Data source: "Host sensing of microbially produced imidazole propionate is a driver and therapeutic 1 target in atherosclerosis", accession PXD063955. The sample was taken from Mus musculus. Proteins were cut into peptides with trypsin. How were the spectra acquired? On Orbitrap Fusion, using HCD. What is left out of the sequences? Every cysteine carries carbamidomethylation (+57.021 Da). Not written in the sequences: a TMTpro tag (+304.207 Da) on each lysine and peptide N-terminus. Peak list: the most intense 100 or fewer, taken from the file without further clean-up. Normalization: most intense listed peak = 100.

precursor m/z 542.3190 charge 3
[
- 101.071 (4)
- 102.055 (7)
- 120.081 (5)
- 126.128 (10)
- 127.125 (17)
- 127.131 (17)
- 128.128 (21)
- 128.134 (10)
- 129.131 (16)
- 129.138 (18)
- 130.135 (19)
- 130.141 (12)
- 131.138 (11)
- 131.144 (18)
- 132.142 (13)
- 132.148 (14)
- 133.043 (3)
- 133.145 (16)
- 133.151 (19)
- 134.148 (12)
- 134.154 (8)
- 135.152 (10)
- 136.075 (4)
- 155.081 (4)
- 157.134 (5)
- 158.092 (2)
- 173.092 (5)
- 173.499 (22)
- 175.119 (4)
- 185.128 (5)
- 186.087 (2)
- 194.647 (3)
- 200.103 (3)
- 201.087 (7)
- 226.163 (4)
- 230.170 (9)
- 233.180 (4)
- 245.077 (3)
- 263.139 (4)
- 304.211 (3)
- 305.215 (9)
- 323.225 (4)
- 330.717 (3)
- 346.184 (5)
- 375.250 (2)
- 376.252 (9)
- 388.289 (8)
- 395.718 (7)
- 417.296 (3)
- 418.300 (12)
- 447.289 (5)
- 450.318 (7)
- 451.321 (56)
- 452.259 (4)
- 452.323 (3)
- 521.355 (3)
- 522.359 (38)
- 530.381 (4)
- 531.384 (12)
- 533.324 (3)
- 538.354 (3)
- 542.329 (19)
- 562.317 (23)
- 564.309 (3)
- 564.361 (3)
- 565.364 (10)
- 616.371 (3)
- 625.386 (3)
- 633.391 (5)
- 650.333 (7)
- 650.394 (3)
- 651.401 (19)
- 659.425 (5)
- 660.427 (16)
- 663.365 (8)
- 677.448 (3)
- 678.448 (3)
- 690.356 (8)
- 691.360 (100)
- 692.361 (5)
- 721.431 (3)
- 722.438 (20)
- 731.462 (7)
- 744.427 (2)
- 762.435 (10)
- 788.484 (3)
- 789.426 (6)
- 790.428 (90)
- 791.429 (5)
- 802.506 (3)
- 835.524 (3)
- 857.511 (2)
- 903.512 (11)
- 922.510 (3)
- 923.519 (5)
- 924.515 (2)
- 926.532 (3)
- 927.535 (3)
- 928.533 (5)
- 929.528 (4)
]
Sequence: AADEVLAEAK
Confidence: confident
Elemental formula: C59[13C]14H123N13[15N]4O23; Monoisotopic mass: 1623.9329 Da; Mass error: +1.4 ppm; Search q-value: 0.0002; Source protein: Parafibromin (Cdc73, Q8JZM7); Residues: 127-136; Observed mass: 1623.935 Da; Stretches of unproven order: none
Peaks accounted for:
y1: 451.321
y1(2+): 226.163
y2: 522.359
y3: 651.401
y4: 722.438
y5: 835.524
b1: 376.252
b2: 447.289
b3: 562.317
b4: 691.360
b5: 790.428
b6: 903.512
y3-18: 633.391
a4: 663.365
a5: 762.435
int LA-28: 157.134
int AE-28: 173.092
int LA: 185.128
int AE: 201.087
int DE: 245.077
immonium E: 102.055
tag ion: 305.215
reporter: 126.128
reporter: 127.125
reporter: 127.131
reporter: 128.128
reporter: 128.134
reporter: 129.131
reporter: 129.138
reporter: 130.135
reporter: 130.141
reporter: 131.138
reporter: 131.144
reporter: 132.142
reporter: 132.148
reporter: 133.145
reporter: 133.151
reporter: 134.148
reporter: 134.154
reporter: 135.152
y1 iso1: 452.323
b4 iso1: 692.361
b5 iso1: 791.429
Probable co-eluting peptide: LLEAAAQSSK (3+, m/z 542.66): b2 531.384, y2 538.354, y3 625.386, b3 660.427, b4 731.462, b5 802.506